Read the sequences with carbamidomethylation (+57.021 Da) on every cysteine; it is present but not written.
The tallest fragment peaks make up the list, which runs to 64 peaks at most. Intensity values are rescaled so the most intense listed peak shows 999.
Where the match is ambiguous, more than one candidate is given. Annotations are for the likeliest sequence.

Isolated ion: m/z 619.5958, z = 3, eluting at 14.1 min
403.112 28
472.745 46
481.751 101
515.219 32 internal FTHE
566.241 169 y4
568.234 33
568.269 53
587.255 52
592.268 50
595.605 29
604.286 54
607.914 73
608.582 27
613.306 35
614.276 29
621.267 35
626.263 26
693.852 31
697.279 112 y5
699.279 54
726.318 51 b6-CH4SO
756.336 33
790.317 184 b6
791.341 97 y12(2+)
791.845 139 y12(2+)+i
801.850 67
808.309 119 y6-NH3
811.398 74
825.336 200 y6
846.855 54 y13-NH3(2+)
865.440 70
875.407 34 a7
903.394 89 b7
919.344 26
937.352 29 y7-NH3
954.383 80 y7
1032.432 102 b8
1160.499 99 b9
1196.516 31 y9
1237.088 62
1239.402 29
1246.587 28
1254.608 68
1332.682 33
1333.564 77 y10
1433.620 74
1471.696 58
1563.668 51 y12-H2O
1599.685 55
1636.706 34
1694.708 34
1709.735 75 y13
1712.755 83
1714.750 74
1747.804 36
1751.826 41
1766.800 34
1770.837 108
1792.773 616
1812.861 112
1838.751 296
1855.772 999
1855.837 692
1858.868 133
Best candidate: M(+15.99)QFTHEIEQMCCVK, probability 99%
Mods: oxidation on M1
Mass error: -3.7 ppm
Explained intensity: 28%
Observed mass: 1855.766 Da
Stretches of unproven order: F3-T4, C11-K14

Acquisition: The sample material stems from Akkermansia muciniphila ATCC BAA-835. Sample conditions: strain: ATCC BAA-835; treatment: monoculture; medium: BHI base medium; material: cell pellet; time: 24 h. Proteolytic enzyme: trypsin. These spectra were measured on timsTOF Pro.